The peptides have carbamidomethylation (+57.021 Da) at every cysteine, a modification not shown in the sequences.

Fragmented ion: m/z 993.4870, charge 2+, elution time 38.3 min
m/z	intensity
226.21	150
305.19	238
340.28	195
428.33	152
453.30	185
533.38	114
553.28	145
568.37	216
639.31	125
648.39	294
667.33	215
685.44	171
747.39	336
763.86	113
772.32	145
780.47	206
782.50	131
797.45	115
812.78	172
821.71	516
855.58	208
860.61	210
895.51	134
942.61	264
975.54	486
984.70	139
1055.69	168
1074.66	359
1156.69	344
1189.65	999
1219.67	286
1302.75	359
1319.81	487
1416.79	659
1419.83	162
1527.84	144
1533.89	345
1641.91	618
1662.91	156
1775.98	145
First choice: GGETPQNIDVDIVDDITGK (99%)
Molecular formula: C83H136N22O34
Backbone bonds with an ion: 11 of 18
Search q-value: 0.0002
Precursor neutral mass: 1984.959 Da
Residues the ladder does not order: G1-T4, P5-Q6, D15-I16, T17-K19
Peak labels: 226.21 b3-H2O, 305.19 y3, 533.38 y5, 553.28 b6-NH3, 648.39 y6, 667.33 b7-NH3, 747.39 y7, 780.47 b8-NH3, 797.45 b8, 821.71 y15++, 860.61 y8, 895.51 b9-NH3, 975.54 y9, 984.70 precursor-H2O++, 1074.66 y10, 1189.65 y11, 1302.75 y12, 1416.79 y13, 1527.84 y14-NH3, 1641.91 y15

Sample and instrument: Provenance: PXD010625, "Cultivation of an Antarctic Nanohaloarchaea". Sample conditions: run type: fraction series; organism: Candidatus Nanohaloarchaeum antarcticus with Halorubrum lacusprofundi (enrichment co-culture); material: cells (whole cell protein extract); extract: SDS-PAGE gel slice, in-gel trypsin digest; fraction: gel slice 95-175 kDa. The proteins had been digested by trypsin. Measurements were performed with Orbitrap Fusion Lumos as the instrument. Low-resolution MS/MS; allow 0.5 m/z on fragment masses.